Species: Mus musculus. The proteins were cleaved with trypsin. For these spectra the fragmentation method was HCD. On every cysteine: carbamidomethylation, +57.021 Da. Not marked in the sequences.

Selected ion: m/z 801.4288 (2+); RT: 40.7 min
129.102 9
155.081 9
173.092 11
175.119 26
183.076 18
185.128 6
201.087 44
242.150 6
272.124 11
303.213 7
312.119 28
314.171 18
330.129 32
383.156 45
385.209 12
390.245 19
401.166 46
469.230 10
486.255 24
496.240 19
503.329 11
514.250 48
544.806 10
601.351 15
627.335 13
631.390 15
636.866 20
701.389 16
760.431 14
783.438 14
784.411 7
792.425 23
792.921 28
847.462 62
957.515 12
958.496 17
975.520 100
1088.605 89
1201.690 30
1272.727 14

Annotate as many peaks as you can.
y1 +R 175.12, y2 +K 303.21, y3 +S 390.25, y4 +L 503.33, y5 +Q 631.39, y6 +E 760.43, y7 +S 847.46, y8 +Q 975.52, y9 +I 1088.61, y9^2+ 544.81, y10 +L 1201.69, y10^2+ 601.35, y11 +A 1272.73, y11^2+ 636.87, y12^2+ +E 701.39, b2 +EA 201.09, b3 +E 330.13, b4 +A 401.17, b5 +L 514.25, b6 +I 627.34, y8-H2O 957.52, y8-NH3 958.50, b2-H2O 183.08, b3-H2O 312.12, b4-H2O 383.16, b5-H2O 496.24, a2 173.09, a5 486.26, parent-H2O^2+ 792.43, parent-NH3^2+ 792.92, AL internal 185.13, IQ internal 242.15, AEA internal 272.12, EAL internal 314.17, AEAL internal 385.21

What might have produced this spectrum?
EAEALIQSEQLSKR - 0.99

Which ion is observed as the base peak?
Identity of m/z 975.520: y8 - the last 8 residues (QSEQLSKR), charge 1+.